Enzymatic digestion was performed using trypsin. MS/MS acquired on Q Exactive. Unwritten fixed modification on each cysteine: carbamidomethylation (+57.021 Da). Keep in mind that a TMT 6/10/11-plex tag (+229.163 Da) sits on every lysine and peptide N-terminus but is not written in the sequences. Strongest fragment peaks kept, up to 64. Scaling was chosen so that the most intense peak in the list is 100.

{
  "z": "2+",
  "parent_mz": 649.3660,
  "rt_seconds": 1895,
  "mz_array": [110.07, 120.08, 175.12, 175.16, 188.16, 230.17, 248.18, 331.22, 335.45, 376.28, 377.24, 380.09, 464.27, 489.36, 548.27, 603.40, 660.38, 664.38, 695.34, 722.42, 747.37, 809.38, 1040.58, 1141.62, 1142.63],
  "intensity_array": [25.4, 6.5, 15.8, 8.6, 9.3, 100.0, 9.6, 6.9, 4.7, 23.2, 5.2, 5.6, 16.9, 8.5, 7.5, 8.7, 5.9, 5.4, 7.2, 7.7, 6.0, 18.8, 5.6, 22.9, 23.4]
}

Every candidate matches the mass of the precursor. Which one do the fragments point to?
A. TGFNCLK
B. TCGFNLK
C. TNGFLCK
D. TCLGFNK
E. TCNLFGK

Candidate B: TCGFNLK.

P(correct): 99%
What each peak is: 376.28 y1; 489.36 y2; 603.40 y3; 331.22 b1; 548.27 b3; 695.34 b4; 809.38 b5; 120.08 imm F; 230.17 intact tag